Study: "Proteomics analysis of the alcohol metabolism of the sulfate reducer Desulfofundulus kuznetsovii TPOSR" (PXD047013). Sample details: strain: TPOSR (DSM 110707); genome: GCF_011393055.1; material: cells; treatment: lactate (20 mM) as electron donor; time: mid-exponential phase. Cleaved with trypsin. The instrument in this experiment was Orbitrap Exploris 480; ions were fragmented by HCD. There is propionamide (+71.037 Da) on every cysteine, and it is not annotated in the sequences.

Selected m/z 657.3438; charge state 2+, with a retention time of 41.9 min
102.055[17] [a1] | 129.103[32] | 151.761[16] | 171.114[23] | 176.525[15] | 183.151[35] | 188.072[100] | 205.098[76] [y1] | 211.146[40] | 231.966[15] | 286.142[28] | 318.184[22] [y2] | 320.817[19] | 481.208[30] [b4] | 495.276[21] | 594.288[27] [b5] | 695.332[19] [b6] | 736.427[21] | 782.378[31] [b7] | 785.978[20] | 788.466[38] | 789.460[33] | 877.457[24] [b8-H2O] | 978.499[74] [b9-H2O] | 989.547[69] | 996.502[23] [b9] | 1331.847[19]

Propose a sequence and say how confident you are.
- EDVHLTSITLW (prob. 99%)

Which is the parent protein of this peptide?
sulfate adenylyltransferase (SAMN02745219_03055, A0A1M6L4S9, Desulfofundulus thermosubterraneus), residues 260 to 270.

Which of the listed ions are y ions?
y1 and y2.